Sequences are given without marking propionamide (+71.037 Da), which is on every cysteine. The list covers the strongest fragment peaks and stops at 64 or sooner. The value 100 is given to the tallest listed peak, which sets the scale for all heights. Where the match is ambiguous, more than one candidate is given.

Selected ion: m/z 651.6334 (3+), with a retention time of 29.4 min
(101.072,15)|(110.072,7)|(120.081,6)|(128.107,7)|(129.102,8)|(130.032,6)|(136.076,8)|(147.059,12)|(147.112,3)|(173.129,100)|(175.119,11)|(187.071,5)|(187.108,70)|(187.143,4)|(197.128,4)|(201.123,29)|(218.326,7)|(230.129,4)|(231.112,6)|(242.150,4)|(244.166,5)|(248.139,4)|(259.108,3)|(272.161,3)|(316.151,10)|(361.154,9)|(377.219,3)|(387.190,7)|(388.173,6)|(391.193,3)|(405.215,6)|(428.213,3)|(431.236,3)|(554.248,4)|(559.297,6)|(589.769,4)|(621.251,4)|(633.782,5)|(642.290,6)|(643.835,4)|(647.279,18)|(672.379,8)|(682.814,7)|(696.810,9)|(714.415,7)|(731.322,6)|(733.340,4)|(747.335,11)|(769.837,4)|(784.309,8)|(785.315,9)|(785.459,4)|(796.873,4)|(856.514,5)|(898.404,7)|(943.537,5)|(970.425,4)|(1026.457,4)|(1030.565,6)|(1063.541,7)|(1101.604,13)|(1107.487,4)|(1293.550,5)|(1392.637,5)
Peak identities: a2+ 173.129; y2+ 187.108; b2+ 201.123; immonium Q 101.072; b13++ 747.335; b3+ 316.151; y3+ 361.154; immonium H 110.072; b4+ 387.190; b12++ 682.814; immonium F 120.081; internal-DA 187.071; internal-LQ 242.150; b14++ 796.873; internal-DALQ 428.213
Likeliest peptide: TVDALQFHEEHGEVCPA (high)
Mods: only the fixed ones; Theoretical neutral mass: 1951.8734 Da; Error: +2.5 ppm; Explained intensity: 50%; Bond coverage: 7 of 16; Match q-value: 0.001; Termini: one end was not made by the enzyme

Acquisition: Digestion was done with trypsin. Acquisition instrument: Q Exactive.